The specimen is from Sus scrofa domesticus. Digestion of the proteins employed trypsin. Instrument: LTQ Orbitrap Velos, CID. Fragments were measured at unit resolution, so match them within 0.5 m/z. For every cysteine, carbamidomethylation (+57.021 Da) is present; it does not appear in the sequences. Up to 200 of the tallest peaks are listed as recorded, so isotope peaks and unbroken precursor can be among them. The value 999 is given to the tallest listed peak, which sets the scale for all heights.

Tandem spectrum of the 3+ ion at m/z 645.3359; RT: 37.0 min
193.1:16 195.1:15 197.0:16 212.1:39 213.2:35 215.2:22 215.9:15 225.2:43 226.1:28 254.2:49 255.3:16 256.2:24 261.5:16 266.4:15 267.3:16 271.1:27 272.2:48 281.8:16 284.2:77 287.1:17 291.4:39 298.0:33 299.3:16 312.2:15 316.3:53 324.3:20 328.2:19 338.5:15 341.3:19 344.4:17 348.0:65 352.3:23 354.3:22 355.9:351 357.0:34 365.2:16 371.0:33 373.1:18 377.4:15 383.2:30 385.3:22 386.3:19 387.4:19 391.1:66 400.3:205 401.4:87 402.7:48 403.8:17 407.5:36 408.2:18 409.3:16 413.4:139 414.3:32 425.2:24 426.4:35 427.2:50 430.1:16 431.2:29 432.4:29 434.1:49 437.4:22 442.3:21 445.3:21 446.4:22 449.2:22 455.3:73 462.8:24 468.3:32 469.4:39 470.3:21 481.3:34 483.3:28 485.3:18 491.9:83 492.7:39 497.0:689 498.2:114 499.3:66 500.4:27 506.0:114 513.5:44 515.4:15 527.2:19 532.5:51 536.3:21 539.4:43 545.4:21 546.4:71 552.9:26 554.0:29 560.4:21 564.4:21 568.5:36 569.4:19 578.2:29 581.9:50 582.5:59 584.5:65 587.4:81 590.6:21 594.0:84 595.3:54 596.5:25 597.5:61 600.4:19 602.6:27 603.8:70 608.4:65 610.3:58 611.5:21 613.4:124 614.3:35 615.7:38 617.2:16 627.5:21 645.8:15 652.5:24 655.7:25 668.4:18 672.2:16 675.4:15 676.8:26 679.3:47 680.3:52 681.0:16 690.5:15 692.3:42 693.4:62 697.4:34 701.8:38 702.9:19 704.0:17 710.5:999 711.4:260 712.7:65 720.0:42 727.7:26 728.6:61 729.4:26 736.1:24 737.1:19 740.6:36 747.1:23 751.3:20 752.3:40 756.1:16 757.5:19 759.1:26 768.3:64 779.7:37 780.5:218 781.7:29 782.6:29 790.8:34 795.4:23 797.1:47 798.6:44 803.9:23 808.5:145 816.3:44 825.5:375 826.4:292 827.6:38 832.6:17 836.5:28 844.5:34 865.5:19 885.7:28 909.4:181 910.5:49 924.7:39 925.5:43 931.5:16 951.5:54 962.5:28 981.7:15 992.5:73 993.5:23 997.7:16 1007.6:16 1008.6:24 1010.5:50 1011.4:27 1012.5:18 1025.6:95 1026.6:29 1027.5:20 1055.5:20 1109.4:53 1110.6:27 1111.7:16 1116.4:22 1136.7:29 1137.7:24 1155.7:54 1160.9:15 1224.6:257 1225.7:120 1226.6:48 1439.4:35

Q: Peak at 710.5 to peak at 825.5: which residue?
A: They sit 115.0 apart, and that matches aspartate (D) (residue mass 115.0).

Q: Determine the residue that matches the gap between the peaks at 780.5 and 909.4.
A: Observed 128.9, residue mass 129.0, matched to glutamate (E).

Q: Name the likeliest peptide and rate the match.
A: RNPEPWETVDPNVPRK
Assignment confidence: almost certain, 99%

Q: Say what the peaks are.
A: 271.1 [b2]; 355.9 [y6^2]; 400.3 [y3]; 413.4 [y7^2]; 497.0 [b8-H2O^2]; 506.0 [b8^2]; 587.4 [y15-H2O^3]; 613.4 [y5]; 614.3 [y5 isotope]; 710.5 [y6]; 711.4 [y6 isotope]; 780.5 [b6]; 781.7 [b6 isotope]; 808.5 [y7-NH3]; 825.5 [y7]; 909.4 [b7]; 910.5 [b7 isotope]; 1010.5 [b8]; 1011.4 [b8 isotope]; 1025.6 [y9]; 1026.6 [y9 isotope]; 1224.6 [b10]; 1225.7 [b10 isotope]

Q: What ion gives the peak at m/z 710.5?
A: That's y6 at m/z 710.5, in other words the last 6 residues (PNVPRK), charge 1+.

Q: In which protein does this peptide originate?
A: Normal mucosa of esophagus-specific gene 1 protein (A0A8D1GCT8), residues 90 to 105 (other genes whose proteins hold it: 3).